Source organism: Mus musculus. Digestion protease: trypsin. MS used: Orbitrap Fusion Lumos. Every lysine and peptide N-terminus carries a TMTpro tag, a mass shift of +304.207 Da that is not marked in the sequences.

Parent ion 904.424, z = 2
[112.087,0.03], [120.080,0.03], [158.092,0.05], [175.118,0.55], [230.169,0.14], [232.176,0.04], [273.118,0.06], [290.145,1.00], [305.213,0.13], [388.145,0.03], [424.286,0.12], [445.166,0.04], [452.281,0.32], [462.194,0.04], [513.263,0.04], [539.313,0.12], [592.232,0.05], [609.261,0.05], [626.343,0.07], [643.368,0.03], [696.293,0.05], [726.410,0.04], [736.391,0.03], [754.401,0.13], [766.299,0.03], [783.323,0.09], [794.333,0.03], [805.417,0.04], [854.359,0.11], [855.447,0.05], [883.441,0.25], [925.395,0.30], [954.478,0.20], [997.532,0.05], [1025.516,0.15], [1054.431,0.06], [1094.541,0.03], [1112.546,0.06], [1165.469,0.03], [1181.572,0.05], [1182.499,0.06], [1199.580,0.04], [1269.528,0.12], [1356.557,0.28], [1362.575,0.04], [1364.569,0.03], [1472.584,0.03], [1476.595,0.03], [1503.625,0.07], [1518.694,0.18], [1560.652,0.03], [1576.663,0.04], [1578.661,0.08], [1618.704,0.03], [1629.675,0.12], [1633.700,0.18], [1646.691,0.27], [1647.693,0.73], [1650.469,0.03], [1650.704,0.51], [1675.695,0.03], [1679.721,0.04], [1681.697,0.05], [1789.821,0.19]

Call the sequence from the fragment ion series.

The 2+ precursor ion, m/z 904.424, has neutral mass 1806.833 Da.

y-ion series, C-terminus onward, starting at 19.018 (water plus a proton):
y1 175.118: +156.100 = R
y2 290.145: +115.027 = D
y4 462.194: +172.049 = maybe D + G; order not shown
y5 609.261: +147.067 = F
y6 696.293: +87.032 = S
y7 783.323: +87.030 = S
y8 854.359: +71.036 = A
y9 925.395: +71.036 = A
y10 1054.431: +129.036 = E
y11 1182.499: +128.068 = Q
y12 1269.528: +87.029 = S
y13 1356.557: +87.029 = S
Spacing between the final y ion and MH+: 451.28 = F with the terminal +304.21

The b-ion series, read from the N-terminus, with a start of 1.007 (one proton):
b1 452.281: +451.274 = F with the terminal +304.21
b2 539.313: +87.032 = S
b3 626.343: +87.030 = S
b4 754.401: +128.058 = Q
b5 883.441: +129.040 = E
b6 954.478: +71.037 = A
b7 1025.516: +71.038 = A
b8 1112.546: +87.030 = S
b9 1199.580: +87.034 = S
b ion 1518.694: +319.114 = residues left unassigned
Remainder from the last b ion to MH+ minus water: 271.14 = maybe D + R; order not shown

The steps fix FSSQEAASSF<gap 172.049>DR, where a mass stands for residues that they leave open.

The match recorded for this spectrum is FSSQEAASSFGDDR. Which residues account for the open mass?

172.049 Da is GD, whose residues add up to 172.048.
The whole peptide comes to 1806.835 Da, against 1806.833 measured.

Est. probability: 99%
Assigned peaks:
y1 175.12
y2 290.15
y4 462.19
y5 609.26
y6 696.29
y7 783.32
y8 854.36
y9 925.40
y10 1054.43
y11 1182.50
y12 1269.53
y13 1356.56
b1 452.28
b2 539.31
b3 626.34
b4 754.40
b5 883.44
b6 954.48
b7 1025.52
b8 1112.55
b9 1199.58
b12 1518.69
y1-NH3 158.09
y2-NH3 273.12
y3-NH3 388.15
y4-NH3 445.17
y5-NH3 592.23
y7-NH3 766.30
y11-NH3 1165.47
b4-H2O 736.39
b8-H2O 1094.54
b9-H2O 1181.57
a1 424.29
a4 726.41
a5 855.45
immonium R-NH3 112.09
immonium F 120.08
tag ion 305.21